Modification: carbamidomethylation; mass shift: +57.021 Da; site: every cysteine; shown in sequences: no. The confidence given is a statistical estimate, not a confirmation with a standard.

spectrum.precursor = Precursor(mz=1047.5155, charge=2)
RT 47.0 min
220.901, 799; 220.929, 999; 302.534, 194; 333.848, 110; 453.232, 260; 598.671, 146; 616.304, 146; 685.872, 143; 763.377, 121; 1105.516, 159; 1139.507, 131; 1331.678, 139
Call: (pyro)-QLIDYFLLSNDHFGSVSR
Reliability: weak, 60%
Runners-up: something unlisted, weak, 40%
Fragment assignments:
1105.516: y10
1331.678: y12 +LL
453.232: b4
616.304: b5 +Y
763.377: b6 +F

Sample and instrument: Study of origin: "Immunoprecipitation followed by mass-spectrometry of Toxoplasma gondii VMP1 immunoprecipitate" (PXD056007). The analysed material came from Toxoplasma gondii RH. Sample details: strain: RH TIR1; material: tachyzoites grown in human foreskin fibroblasts; genotype: VMP1 auxin-inducible degron, HA-tagged; treatment: no auxin (IAA); time: 48 h post-infection; extract: anti-HA immunoprecipitate. The proteins had been digested by trypsin. Instrument and fragmentation method: Q Exactive HF, HCD.